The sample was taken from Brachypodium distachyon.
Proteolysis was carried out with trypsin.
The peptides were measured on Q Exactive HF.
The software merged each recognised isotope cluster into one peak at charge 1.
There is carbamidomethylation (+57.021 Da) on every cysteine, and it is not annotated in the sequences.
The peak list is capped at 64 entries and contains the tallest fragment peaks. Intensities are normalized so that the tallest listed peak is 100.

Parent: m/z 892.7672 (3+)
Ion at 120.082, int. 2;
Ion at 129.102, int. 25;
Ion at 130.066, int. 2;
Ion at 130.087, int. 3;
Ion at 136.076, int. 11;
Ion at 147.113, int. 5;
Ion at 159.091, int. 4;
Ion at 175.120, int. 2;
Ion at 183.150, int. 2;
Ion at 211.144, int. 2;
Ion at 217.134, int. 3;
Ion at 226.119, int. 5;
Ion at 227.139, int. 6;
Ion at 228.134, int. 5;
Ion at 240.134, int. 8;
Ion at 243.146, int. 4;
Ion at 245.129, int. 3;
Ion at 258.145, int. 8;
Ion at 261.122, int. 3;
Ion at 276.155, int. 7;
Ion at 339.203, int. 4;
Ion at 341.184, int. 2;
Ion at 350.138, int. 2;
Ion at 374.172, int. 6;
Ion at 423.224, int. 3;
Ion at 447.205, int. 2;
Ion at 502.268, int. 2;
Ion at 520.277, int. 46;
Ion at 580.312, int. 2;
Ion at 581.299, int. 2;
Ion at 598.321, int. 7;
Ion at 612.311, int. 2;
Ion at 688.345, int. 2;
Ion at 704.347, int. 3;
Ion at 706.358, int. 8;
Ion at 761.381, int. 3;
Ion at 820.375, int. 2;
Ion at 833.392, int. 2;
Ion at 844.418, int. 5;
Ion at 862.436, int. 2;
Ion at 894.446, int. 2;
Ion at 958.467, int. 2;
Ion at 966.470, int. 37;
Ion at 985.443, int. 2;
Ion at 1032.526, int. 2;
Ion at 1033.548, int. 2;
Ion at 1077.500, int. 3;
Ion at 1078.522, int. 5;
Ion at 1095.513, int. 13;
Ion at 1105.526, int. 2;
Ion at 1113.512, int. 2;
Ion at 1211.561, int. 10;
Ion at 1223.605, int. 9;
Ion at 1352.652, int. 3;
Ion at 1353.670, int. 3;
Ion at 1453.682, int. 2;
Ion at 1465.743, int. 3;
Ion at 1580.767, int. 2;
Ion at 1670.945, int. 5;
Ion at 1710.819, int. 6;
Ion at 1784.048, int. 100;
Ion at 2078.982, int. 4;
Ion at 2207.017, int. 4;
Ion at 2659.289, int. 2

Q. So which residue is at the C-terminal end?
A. Lysine (K).

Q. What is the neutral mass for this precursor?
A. Taking the proton mass 1.00728 off the m/z and then multiplying by 3 gives 2675.280 Da.

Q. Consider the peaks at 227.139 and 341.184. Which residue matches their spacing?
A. The separation is 114.045, consistent with asparagine (N) at residue mass 114.043.

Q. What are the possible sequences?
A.
1. [+42.0106]-ALNKEYTYADLEKEPYWPFEK (confidence 0.99)

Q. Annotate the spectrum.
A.
520.277: y(4)
966.470: y(7)
129.102: y(1)-H2O
1095.513: y(8)
136.076: imm Y
1211.561: b(10)
1223.605: y(9)
258.145: y(2)-H2O
706.358: y(5)
276.155: y(2)
598.321: b(5)
374.172: PFE internal
227.139: b(2)
1710.819: b(14)
228.134: LN internal
147.113: y(1)
1078.522: b(9)-H2O
844.418: b(7)-H2O
159.091: imm W
2078.982: y(16)
243.146: NK internal
245.129: PF internal
130.087: y(1)-NH3
1465.743: y(11)
1077.500: y(8)-H2O
423.224: y(3)
217.134: PF-CO internal
1352.652: y(10)
261.122: PY internal
761.381: b(6)
862.436: b(7)
447.205: PYW internal
1453.682: b(12)
581.299: b(5)-NH3
120.082: imm F
612.311: y(9) 2+
1580.767: y(12)
502.268: y(4)-H2O
688.345: y(5)-H2O
341.184: b(3)
350.138: YAD internal
958.467: y(15) 2+
580.312: b(5)-H2O
130.066: y(2)-NH3 2+